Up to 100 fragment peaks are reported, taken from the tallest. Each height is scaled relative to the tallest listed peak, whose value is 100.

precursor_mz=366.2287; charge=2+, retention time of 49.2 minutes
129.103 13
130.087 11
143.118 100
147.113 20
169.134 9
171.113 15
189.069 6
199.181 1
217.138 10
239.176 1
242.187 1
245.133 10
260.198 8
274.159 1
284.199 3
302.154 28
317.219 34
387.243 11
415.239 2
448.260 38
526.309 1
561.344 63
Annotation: y1 at 147.113; y2 at 260.198; y3 at 317.219; y4 at 448.260; y5 at 561.344; b2 at 171.113; b3 at 284.199; b4 at 415.239; y1-H2O at 129.103; y1-NH3 at 130.087; y2-H2O at 242.187; a2 at 143.118; a4 at 387.243; int. MG at 189.069; int. LM-CO at 217.138; int. LM at 245.133; int. LMG at 302.154
Best hit: GLLMGLK (confidence 99%)
Modifications: none
Formula: C33H62N8O8S
Precursor error: +2.3 ppm
Bonds covered: 5 of 6
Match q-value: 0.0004
From protein: Acetylornithine aminotransferase (argD, Q57F57)
Residues: 333-339
Taxon: Brucella abortus
Neutral mass: 730.443 Da

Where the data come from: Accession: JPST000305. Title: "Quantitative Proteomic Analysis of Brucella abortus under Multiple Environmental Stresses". organism=Brucella abortus. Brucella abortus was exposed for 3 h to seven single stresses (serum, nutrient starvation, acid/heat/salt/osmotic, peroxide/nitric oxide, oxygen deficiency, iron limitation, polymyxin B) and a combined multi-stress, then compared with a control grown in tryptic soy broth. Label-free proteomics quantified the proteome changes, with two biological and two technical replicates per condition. Recorded for this sample: strain: 104-M; material: cells. Proteolytic enzyme: trypsin. Mass spectrometer used: Q Exactive.